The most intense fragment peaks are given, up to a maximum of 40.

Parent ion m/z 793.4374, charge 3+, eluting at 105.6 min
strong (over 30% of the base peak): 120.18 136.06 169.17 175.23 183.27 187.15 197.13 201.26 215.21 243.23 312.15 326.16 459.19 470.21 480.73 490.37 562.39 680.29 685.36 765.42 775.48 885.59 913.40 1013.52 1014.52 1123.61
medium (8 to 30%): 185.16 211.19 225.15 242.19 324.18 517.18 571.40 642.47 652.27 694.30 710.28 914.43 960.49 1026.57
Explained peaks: 517.18: y4 | 685.36: y6 | 913.40: y8 | 1026.57: y9 | 1123.61: y10 | 243.23: b2 | 225.15: b2-H2O | 324.18: b3-H2O | 215.21: a2 | 562.39: b5 or y10^2 | 571.40: y5-NH3 or b11^2 | 136.06: imm Y | 914.43: y8 isotope
Candidate sequences: {"Q[+0.9840]LVGYLVSHSGLPLDLPALQEK": "probable"}
Calculated monoisotopic mass: 2377.2893 Da; Precursor mass error: +0.4 ppm; Matched intensity: 37%

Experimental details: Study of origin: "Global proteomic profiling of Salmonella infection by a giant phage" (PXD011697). Recorded for this sample: organism: Salmonella enterica serovar Typhimurium; material: cells; medium: M9CA medium with glucose. Cleaved with trypsin. Source instrument: Orbitrap Fusion Lumos. Fragment m/z values are accurate only to about 0.5.